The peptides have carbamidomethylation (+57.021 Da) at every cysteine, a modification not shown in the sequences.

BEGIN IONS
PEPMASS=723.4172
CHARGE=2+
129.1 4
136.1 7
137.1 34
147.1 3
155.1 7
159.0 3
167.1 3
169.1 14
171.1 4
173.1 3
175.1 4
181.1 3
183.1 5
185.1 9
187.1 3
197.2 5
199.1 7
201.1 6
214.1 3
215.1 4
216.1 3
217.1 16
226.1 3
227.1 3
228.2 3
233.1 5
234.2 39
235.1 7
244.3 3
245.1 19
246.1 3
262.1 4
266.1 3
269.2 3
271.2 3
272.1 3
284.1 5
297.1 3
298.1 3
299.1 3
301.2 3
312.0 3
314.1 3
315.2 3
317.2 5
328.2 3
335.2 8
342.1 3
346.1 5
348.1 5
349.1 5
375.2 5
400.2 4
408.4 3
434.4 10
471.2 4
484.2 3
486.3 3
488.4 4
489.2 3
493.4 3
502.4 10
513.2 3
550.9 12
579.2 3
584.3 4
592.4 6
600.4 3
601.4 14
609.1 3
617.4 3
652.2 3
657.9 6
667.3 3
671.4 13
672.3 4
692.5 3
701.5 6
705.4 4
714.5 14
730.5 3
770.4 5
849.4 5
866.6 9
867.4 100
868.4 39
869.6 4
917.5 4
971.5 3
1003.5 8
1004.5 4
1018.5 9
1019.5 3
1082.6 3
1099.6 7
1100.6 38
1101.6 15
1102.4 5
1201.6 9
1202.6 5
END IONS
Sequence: LMTPK(+8.01)PVSIATNR(+10.01) [99%]
PTMs: a heavy SILAC label on K5 and a heavy SILAC label on R13
Molecular formula: C50[13C]12H110N12[15N]6O18S
Monoisotopic mass: 1444.8191 Da
Error: +0.5 ppm
Residues whose order the peaks leave open: L1-M2
Fragment annotation: y_8 = 867.4, y_8 13C = 868.4, y_10 = 1100.6, b_2 = 245.1, a_2 = 217.1, y_10 13C = 1101.6, y_11(2+) = 601.4, precursor-H2O(2+) = 714.5, y_6 = 671.4, y_10(2+) = 550.9, y_9(2+) = 502.4, y_8(2+) = 434.4, y_1 = 185.1, y_11 = 1201.6, y_9 = 1003.5, y_8-H2O = 849.4, b_3 = 346.1, y_11 13C = 1202.6, y_7 = 770.4, y_9 13C = 1004.5, y_4 = 471.2, y_6 13C = 672.3, y_5 = 584.3, y_3 = 400.2, y_2 = 299.1, b_2-H2O = 227.1, b_5 = 579.2, b_3-H2O = 328.2, y_10-H2O = 1082.6, y_1-H2O = 167.1

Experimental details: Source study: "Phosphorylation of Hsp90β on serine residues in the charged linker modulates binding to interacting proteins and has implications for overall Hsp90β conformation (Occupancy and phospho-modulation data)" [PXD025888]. Sample: Homo sapiens. Mass spectrometer used: Orbitrap Fusion. Expect fragment mass errors of up to 0.5 m/z.